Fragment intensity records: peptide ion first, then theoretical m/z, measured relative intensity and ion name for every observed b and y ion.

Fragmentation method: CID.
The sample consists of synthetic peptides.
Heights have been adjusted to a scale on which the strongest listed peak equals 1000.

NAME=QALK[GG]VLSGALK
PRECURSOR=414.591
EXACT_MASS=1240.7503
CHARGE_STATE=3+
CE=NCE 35
147.113; 20 "y1",
200.103; 20 "b2",
238.147; 80 "y5^2+",
260.197; 10 "y2",
278.166; 20 "b4^2+",
294.689; 270 "y6^2+",
313.187; 40 "b3",
327.700; 150 "b5^2+",
331.234; 30 "y3",
344.224; 70 "y7^2+",
384.242; 210 "b6^2+",
388.255; 270 "y4",
427.758; 30 "b7^2+",
456.269; 20 "b8^2+",
465.293; 50 "y8^2+",
475.287; 1000 "y5",
521.835; 90 "y9^2+",
555.325; 60 "b4",
557.353; 20 "y10^2+",
588.372; 420 "y6",
654.393; 40 "b5",
687.440; 70 "y7"

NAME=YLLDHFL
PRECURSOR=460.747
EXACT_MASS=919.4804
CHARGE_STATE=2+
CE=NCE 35
277.155; 410 "b2",
279.170; 10 "y2",
390.239; 40 "b3",
395.200; 120 "b6^2+",
416.229; 30 "y3",
531.256; 110 "y4",
642.325; 10 "b5",
644.340; 1000 "y5",
757.424; 40 "y6",
789.393; 50 "b6"

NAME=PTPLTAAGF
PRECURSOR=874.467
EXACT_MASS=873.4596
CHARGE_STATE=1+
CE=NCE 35
294.145; 60 "y3",
296.160; 20 "b3",
365.182; 40 "y4",
409.245; 80 "b4",
466.230; 80 "y5",
510.292; 90 "b5",
581.329; 230 "b6",
652.366; 690 "b7",
676.366; 1000 "y7",
709.388; 390 "b8",
777.414; 110 "y8"

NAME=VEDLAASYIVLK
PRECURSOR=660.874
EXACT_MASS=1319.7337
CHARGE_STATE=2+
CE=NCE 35
229.118; 140 "b2",
260.197; 90 "y2",
344.145; 290 "b3",
359.265; 160 "y3",
457.229; 200 "b4",
472.349; 150 "y4",
528.266; 440 "b5",
546.819; 20 "y10^2+",
599.304; 260 "b6",
611.340; 30 "y11^2+",
635.413; 240 "y5",
686.336; 90 "b7",
722.445; 520 "y6",
793.482; 1000 "y7",
849.399; 70 "b8",
864.519; 800 "y8",
962.483; 160 "b9",
977.603; 130 "y9",
1061.551; 150 "b10",
1092.630; 620 "y10",
1174.635; 120 "b11",
1221.672; 20 "y11"

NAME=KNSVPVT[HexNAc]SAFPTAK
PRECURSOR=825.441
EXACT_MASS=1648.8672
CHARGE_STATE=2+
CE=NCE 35
243.145; 60 "b2",
319.198; 20 "y3",
330.177; 20 "b3",
416.250; 480 "y4",
429.246; 510 "b4",
513.261; 20 "y8^2+",
544.285; 40 "b9^2+",
562.795; 20 "y9^2+",
563.319; 150 "y5",
611.322; 40 "y10^2+",
617.819; 40 "b10^2+",
625.367; 160 "b6",
634.356; 220 "y6",
666.346; 30 "b11^2+",
704.372; 1000 "y12^2+",
716.870; 130 "b12^2+",
721.388; 170 "y7",
752.388; 280 "b13^2+",
761.393; 120 "y13^2+",
929.494; 20 "b7",
1016.526; 50 "b8",
1025.515; 270 "y8",
1087.563; 40 "b9",
1124.583; 70 "y9",
1221.636; 20 "y10",
1234.631; 150 "b10",
1320.705; 40 "y11",
1407.737; 100 "y12",
1503.769; 60 "b13",
1521.780; 210 "y13"

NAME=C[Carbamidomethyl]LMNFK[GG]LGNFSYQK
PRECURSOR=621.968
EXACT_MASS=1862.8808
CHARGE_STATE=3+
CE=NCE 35
263.137; 50 "y4^2+",
274.122; 120 "b2",
275.171; 50 "y2",
336.671; 20 "y5^2+",
393.693; 30 "y6^2+",
405.162; 150 "b3",
422.203; 50 "y7^2+",
438.235; 80 "y3",
454.710; 70 "b6^2+",
478.745; 160 "y8^2+",
511.252; 70 "b7^2+",
519.205; 100 "b4",
525.267; 330 "y4",
539.762; 110 "b8^2+",
596.784; 180 "b9^2+",
599.814; 270 "y9^2+",
666.274; 240 "b5",
670.318; 60 "b10^2+",
672.335; 190 "y5",
673.349; 190 "y10^2+",
713.834; 50 "b11^2+",
730.370; 110 "y11^2+",
786.378; 220 "y6",
795.366; 10 "b12^2+",
795.890; 1000 "y12^2+",
843.400; 570 "y7",
852.432; 60 "y13^2+",
859.395; 90 "b13^2+",
908.412; 100 "b6",
956.484; 240 "y8",
1021.496; 30 "b7",
1078.517; 30 "b8",
1198.621; 10 "y9"

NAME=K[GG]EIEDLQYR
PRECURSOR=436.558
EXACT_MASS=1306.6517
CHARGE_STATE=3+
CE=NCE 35
175.119; 50 "y1",
233.624; 110 "y3^2+",
290.166; 160 "y4^2+",
307.661; 110 "b4^2+",
338.182; 730 "y2",
347.680; 160 "y5^2+",
365.174; 110 "b5^2+",
372.188; 90 "b2",
412.201; 150 "y6^2+",
421.716; 990 "b6^2+",
466.241; 1000 "y3",
468.743; 120 "y7^2+",
485.272; 520 "b3",
567.277; 60 "b8^2+",
579.325; 80 "y4",
614.314; 150 "b4",
694.352; 120 "y5",
729.341; 320 "b5",
823.394; 30 "y6",
842.425; 70 "b6",
936.479; 30 "y7",
1065.521; 10 "y8"

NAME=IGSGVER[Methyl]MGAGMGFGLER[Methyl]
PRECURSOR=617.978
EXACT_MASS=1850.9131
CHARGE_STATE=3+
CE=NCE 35
189.135; 40 "y1",
244.645; 10 "y4^2+",
258.145; 30 "b3",
315.166; 10 "b4",
318.177; 80 "y2",
346.690; 10 "y6^2+",
357.201; 20 "b7^2+",
412.210; 70 "y7^2+",
414.235; 50 "b5",
422.721; 20 "b8^2+",
431.261; 100 "y3",
440.721; 60 "y8^2+",
451.232; 20 "b9^2+",
476.239; 40 "y9^2+",
486.750; 180 "b10^2+",
488.283; 570 "y4",
504.750; 40 "y10^2+",
515.261; 180 "b11^2+",
543.277; 220 "b6",
570.270; 40 "y11^2+",
580.781; 500 "b12^2+",
609.292; 170 "b13^2+",
635.351; 280 "y5",
655.329; 130 "y12^2+",
682.826; 190 "b14^2+",
692.373; 1000 "y6",
711.337; 100 "b15^2+",
713.394; 50 "b7",
719.850; 670 "y13^2+",
767.879; 80 "b16^2+",
769.384; 150 "y14^2+",
797.895; 220 "y15^2+",
823.413; 140 "y7",
832.400; 170 "b17^2+",
841.411; 740 "y16^2+",
844.435; 30 "b8",
869.922; 790 "y17^2+",
880.435; 260 "y8",
901.456; 40 "b9",
951.472; 40 "y9",
972.493; 80 "b10",
1008.493; 50 "y10",
1029.515; 70 "b11",
1139.534; 20 "y11",
1160.555; 20 "b12"

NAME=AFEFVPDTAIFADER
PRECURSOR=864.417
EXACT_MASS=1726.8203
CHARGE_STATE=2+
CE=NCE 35
304.162; 10 "y2",
348.155; 30 "b3",
419.188; 10 "y3",
490.226; 10 "y4",
495.224; 90 "b4",
567.775; 30 "y10^2+",
594.292; 310 "b5",
637.294; 70 "y5",
691.345; 10 "b6",
750.378; 30 "y6",
755.365; 20 "y13^2+",
821.415; 20 "y7",
907.420; 10 "b8",
922.463; 10 "y8",
978.457; 20 "b9",
1037.490; 10 "y9",
1091.541; 40 "b10",
1134.543; 1000 "y10",
1233.611; 70 "y11",
1238.609; 20 "b11",
1309.646; 10 "b12",
1380.679; 30 "y12"